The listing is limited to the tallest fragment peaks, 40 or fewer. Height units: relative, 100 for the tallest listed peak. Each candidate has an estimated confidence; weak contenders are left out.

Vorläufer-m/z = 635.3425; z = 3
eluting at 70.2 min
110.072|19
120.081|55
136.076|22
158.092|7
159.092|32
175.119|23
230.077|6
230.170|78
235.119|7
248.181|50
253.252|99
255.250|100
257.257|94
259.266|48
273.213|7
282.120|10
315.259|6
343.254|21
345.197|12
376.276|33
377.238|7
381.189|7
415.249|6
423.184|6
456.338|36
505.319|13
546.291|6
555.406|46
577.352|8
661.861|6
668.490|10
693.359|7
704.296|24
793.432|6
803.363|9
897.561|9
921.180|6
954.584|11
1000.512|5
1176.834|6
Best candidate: [+229.1629]-LLVLGGN[+0.9840]GFVGSHVC[+45.9877]R
Confidence in the match: 85%
Next best: something else (prob. 15%)
Precursor neutral mass: 1903.006 Da
Peak labels:
110.072|19 (imm. H)
120.081|55 (imm. F)
136.076|22 (?)
158.092|7 (y1-NH3)
159.092|32 (?)
175.119|23 (y1)
230.077|6 (internal GGN[+0.9840])
230.170|78 (intact tag)
235.119|7 (?)
248.181|50 (?)
253.252|99 (?)
255.250|100 (?)
257.257|94 (?)
259.266|48 (?)
273.213|7 (?)
282.120|10 (internal GSH)
315.259|6 (a1)
343.254|21 (b1)
345.197|12 (?)
376.276|33 (?)
377.238|7 (?)
381.189|7 (internal VGSH)
415.249|6 (?)
423.184|6 (y3)
456.338|36 (b2)
505.319|13 (?)
546.291|6 (?)
555.406|46 (b3)
577.352|8 (?)
661.861|6 (?)
668.490|10 (b4)
693.359|7 (?)
704.296|24 (y6)
793.432|6 (?)
803.363|9 (y7)
897.561|9 (b7)
921.180|6 (?)
954.584|11 (b8)
1000.512|5 (?)
1176.834|6 (?)

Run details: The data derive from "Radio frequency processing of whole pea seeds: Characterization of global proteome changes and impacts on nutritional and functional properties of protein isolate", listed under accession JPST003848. Sample source (organism): Lathyrus oleraceus subsp. oleraceus. Sample details: material: seed protein isolate. For digestion, trypsin was used. For these measurements the instrument was Q Exactive.